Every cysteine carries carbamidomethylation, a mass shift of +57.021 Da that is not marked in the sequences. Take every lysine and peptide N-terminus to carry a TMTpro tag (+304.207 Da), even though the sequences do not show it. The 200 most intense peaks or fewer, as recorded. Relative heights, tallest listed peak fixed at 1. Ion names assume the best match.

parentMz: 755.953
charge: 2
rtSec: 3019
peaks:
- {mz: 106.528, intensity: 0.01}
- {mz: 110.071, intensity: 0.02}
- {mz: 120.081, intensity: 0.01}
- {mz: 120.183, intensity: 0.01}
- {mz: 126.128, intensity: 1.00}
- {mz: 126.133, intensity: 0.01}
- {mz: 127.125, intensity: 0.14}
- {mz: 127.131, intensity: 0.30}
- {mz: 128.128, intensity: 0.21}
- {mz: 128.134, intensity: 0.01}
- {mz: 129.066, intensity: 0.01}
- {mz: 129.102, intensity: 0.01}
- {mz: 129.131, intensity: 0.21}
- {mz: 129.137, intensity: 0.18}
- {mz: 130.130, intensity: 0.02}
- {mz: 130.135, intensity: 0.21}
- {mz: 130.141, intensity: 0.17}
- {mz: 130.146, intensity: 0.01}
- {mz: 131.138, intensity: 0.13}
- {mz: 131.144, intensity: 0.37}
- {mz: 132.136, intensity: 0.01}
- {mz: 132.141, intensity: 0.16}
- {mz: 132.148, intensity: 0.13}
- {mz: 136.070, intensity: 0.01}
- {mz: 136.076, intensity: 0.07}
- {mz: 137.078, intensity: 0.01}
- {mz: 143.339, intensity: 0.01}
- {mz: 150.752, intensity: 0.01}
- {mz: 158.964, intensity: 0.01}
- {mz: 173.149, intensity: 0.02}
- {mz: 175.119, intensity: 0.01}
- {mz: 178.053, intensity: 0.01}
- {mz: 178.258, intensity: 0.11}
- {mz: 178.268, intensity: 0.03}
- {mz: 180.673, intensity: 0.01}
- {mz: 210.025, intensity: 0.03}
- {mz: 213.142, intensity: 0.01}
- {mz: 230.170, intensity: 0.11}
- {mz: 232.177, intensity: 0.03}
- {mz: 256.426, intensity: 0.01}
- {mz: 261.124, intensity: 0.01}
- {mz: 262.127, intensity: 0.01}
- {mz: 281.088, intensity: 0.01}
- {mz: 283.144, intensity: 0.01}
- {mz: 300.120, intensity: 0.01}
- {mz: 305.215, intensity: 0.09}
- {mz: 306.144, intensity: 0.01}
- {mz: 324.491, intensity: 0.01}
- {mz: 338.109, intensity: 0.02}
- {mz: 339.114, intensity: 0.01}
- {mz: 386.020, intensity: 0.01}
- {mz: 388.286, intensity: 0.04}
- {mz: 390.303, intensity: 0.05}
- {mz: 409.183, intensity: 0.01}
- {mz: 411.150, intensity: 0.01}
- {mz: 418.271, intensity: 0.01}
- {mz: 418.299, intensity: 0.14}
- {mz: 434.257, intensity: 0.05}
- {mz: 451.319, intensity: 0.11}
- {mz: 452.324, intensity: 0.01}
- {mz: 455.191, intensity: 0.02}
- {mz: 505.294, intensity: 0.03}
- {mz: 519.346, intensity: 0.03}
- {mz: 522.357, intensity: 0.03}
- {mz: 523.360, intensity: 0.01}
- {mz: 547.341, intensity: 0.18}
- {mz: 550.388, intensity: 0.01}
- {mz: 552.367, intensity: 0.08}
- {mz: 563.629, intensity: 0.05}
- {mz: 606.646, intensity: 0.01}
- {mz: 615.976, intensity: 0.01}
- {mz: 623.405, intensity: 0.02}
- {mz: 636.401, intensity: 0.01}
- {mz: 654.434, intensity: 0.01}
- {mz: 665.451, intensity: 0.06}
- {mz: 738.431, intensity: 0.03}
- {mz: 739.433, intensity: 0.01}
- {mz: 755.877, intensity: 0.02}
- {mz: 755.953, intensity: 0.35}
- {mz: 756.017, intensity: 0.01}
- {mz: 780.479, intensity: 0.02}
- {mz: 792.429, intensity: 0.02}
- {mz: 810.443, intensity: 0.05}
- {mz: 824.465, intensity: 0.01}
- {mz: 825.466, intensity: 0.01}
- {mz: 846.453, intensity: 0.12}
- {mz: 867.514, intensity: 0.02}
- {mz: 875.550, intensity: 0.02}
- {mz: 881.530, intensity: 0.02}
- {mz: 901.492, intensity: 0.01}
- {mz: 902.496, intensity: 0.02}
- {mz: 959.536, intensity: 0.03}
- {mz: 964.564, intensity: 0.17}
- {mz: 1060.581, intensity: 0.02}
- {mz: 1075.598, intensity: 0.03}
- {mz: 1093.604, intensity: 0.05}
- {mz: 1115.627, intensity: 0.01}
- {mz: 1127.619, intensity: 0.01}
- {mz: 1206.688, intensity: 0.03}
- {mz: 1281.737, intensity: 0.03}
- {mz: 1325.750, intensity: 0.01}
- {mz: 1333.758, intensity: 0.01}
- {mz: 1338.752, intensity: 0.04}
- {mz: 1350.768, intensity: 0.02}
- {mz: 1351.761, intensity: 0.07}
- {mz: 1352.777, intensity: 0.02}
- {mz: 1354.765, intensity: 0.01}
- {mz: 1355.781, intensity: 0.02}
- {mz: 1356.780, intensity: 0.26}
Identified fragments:
ion	m/z
y(1) +K	451.319
y(2) +T	552.367
y(3) +I	665.451
y(4) +D	780.479
y(5) +S	867.514
y(5)^2+	434.257
y(6) +P	964.564
y(7) +E	1093.604
b(1) +L	418.299
b(2) +E	547.341
b(5) +PSD	846.453
b(6) +I	959.536
b(7) +T	1060.581
y(7)-18	1075.598
a(1)	390.303
a(2)	519.346
p^2+	755.953
PSD internal	300.120
whole tag	305.215
reporter	126.128
reporter	126.133
reporter	127.125
reporter	127.131
reporter	128.128
reporter	128.134
reporter	129.131
reporter	129.137
reporter	130.130
reporter	130.135
reporter	130.141
reporter	130.146
reporter	131.138
reporter	131.144
reporter	132.136
reporter	132.141
reporter	132.148
y(1) iso1	452.324
Suggested sequence: LEPSDITK
Chance of being right: 99%
Chemical formula: C55[13C]14H117N11[15N]4O21
Calculated monoisotopic mass: 1509.8900 Da
Explained intensity: 74%
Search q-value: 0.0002
Source protein: Titin (Ttn, A2ASS6)
Location: 15678-15685
Order taken from the database: none

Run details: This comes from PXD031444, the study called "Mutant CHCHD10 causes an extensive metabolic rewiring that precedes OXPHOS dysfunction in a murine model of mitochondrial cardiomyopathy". This sample is of Mus musculus origin. Conditions of this sample: material: heart. The digestion used trypsin. MS instrument: Orbitrap Fusion Lumos | fragmentation: HCD.